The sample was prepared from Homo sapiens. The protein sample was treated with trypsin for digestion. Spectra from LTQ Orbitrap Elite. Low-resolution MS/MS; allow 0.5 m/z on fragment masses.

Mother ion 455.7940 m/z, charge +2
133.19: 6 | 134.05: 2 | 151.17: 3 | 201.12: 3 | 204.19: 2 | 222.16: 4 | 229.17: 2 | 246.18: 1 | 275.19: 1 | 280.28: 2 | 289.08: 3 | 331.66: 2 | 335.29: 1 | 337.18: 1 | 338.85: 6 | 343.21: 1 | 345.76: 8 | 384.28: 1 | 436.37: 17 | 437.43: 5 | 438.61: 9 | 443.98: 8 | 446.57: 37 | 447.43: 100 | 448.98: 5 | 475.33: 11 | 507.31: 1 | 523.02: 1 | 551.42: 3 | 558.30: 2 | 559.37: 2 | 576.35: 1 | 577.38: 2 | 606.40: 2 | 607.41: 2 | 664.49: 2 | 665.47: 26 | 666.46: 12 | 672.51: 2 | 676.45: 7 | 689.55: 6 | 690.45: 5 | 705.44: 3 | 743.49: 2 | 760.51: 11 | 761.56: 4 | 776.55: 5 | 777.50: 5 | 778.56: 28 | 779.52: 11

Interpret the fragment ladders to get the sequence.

With m/z 455.7940 and charge 2+, the precursor has a neutral mass of 909.573 Da.

y series (read from the C-terminus; start 19.018, water plus a proton):
y? 151.17: +132.15 = an unresolved gap
y? 222.16: +70.99 = A
y? 335.29: +113.13 = L/I
y? 436.37: +101.08 = T
y? 551.42: +115.05 = D
y? 665.47: +114.05 = N
y? 778.56: +113.09 = L/I
MH+ minus the last y ion: 132.02 = an unresolved gap

The b series is read from the N-terminus and starts from a proton (1.007):
b? 475.33: +474.32 = an unresolved gap
b? 576.35: +101.02 = T
b? 689.55: +113.20 = L/I
b? 760.51: +70.96 = A
Going from the last b ion to the whole peptide (MH+ minus water): 132.06 = an unresolved gap

Result: [gap 132.02]LNDTLA[gap 132.15], incomplete where a mass is shown. Leu and Ile weigh the same, so both are written L.

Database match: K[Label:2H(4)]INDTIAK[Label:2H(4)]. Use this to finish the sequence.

K[Label:2H(4)] weighs 132.120, for the gap of 132.02.
K[Label:2H(4)] weighs 132.120, for the gap of 132.15.
Total: 909.573 Da calculated, 909.573 Da from the precursor.

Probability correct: 99%
What each peak is:
  133.19 y1-H2O
  151.17 y1
  222.16 y2
  335.29 y3
  436.37 y4
  437.43 y4 isotope
  446.57 precursor-H2O++
  475.33 b4
  551.42 y5
  559.37 b5-NH3
  576.35 b5
  665.47 y6
  666.46 y6 isotope
  672.51 b6-NH3
  689.55 b6
  743.49 b7-NH3
  760.51 b7
  778.56 y7
  779.52 y7 isotope